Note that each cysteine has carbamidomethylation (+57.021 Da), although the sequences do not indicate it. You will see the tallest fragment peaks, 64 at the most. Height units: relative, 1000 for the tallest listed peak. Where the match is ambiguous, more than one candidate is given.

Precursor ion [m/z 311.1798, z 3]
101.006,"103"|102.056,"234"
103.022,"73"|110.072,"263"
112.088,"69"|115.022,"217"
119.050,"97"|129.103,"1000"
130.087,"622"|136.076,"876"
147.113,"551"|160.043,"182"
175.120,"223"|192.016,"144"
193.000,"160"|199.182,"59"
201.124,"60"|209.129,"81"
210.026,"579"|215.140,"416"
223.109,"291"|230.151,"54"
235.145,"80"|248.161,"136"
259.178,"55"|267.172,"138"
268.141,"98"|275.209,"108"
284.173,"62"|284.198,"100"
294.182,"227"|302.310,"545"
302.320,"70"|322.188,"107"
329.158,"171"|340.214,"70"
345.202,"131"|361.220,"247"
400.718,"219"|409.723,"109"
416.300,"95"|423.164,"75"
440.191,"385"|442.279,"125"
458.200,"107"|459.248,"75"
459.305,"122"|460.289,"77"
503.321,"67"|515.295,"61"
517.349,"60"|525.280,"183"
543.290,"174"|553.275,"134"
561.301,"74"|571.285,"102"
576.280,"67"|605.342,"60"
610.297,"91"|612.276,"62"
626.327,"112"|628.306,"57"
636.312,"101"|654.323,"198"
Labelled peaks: y1 +K = 147.113, y2 +T = 248.161, y4 +RL = 517.349, y4++ = 259.178, y6++ +GD = 345.202, y7++ +E = 409.723, b5 = 571.285, y1-H2O = 129.103, y1-NH3 = 130.087, y2-H2O = 230.151, y7-H2O++ = 400.718, b5-H2O = 553.275, a2 = 215.140, a5 = 543.290, internal GDR = 329.158, internal EGDR = 458.200, immonium E = 102.056, immonium R-NH3 = 112.088
Putative IDs: {"LEGDRLTK": "99%"}
Modified residues: none | Calculated monoisotopic mass: 930.5134 Da | Matched intensity: 37% | Cleavages seen: 6 of 7 | Stretches of unproven order: G3-D4

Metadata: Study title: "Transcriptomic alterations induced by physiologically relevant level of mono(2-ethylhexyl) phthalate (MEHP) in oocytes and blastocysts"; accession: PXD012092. Species: Bos taurus. Conditions of this sample: material: in vitro matured oocytes (pool of 200). Proteolytic enzyme: trypsin. For these measurements the instrument was Q Exactive.